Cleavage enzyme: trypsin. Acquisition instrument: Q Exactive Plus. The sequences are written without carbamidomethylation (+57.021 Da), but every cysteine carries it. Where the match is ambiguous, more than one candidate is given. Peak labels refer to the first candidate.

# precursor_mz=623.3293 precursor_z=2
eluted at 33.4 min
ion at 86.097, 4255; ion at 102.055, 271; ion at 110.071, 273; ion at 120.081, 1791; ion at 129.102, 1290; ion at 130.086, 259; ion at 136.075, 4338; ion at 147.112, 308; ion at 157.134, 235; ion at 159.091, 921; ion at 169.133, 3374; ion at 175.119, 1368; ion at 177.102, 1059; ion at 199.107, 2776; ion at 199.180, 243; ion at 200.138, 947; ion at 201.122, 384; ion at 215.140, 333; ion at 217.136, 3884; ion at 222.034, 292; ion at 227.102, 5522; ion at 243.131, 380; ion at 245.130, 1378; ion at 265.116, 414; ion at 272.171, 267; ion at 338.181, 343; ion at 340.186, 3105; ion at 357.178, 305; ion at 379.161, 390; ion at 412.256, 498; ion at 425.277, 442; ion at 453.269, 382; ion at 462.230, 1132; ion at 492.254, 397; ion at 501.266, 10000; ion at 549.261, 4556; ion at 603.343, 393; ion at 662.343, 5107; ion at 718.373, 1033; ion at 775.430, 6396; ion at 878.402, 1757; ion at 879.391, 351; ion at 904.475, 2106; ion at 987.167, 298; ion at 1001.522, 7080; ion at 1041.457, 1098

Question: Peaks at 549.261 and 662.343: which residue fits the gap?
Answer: The gap amounts to 113.082; the matching residue is leucine or isoleucine (L/I) at residue mass 113.084.

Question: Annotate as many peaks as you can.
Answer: 175.119 is y1 +R, 462.230 is y4 +SAE, 549.261 is y5 +S, 662.343 is y6 +I, 775.430 is y7 +I, 904.475 is y8 +E, 1001.522 is y9 +P, 501.266 is y9^2, 245.130 is b2 +LM, 217.136 is a2, 199.107 is internal PE-CO, 201.122 is internal IS, 215.140 is internal EI-CO, 227.102 is internal PE, 243.131 is internal EI, 340.186 is internal PEI, 453.269 is internal PEII, 86.097 is imm. L/I, 102.055 is imm. E

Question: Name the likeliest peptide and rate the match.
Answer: LMPEIISSAER 0.99

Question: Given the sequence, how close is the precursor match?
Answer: Calculation gives m/z 623.3290, hence an error of +0.5 ppm.